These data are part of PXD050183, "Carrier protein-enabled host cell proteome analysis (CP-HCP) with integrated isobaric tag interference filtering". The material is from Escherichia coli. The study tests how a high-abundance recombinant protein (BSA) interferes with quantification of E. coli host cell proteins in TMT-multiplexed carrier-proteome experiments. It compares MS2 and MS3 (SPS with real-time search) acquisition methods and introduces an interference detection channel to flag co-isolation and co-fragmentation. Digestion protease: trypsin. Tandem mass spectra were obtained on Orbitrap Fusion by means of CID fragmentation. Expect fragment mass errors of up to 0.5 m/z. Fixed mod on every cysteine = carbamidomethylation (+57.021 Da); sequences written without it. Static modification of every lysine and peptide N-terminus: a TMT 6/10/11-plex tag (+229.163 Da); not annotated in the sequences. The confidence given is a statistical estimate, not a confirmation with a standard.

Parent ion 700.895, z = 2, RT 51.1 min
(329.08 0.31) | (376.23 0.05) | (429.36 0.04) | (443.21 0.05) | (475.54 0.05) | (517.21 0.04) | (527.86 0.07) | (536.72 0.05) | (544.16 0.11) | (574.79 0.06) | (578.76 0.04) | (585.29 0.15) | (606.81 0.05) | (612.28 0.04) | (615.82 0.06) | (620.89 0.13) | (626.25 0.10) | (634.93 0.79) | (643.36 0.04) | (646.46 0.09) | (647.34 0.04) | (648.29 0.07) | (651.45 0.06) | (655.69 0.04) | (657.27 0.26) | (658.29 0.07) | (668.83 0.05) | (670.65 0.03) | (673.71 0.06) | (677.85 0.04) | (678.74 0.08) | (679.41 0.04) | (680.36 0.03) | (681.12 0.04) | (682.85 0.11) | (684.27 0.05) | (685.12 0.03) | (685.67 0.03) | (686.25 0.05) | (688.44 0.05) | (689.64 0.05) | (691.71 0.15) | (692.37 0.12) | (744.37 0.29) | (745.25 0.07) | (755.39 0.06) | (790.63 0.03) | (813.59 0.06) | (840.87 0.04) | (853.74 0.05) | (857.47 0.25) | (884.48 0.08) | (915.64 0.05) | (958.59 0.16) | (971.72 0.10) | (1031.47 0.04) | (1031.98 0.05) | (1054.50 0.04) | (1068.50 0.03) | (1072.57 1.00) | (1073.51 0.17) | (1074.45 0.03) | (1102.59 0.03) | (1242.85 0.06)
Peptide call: ACIGIITNPVN (99%)
PTMs: only the fixed ones
Elemental formula: C58[13C]4H106N15[15N]O18S
Monoisotopic mass: 1399.7696 Da
Matched intensity: 44%
Peptide ends: one end was not made by the enzyme
Interpreted peaks:
m/z 329.08: y3
m/z 544.16: y5
m/z 657.27: y6
m/z 744.37: b5
m/z 857.47: b6
m/z 958.59: b7
m/z 1072.57: b8
m/z 1054.50: b8-H2O
m/z 691.71: parent-H2O 2+
m/z 658.29: y6 M+1
m/z 745.25: b5 M+1
m/z 1073.51: b8 M+1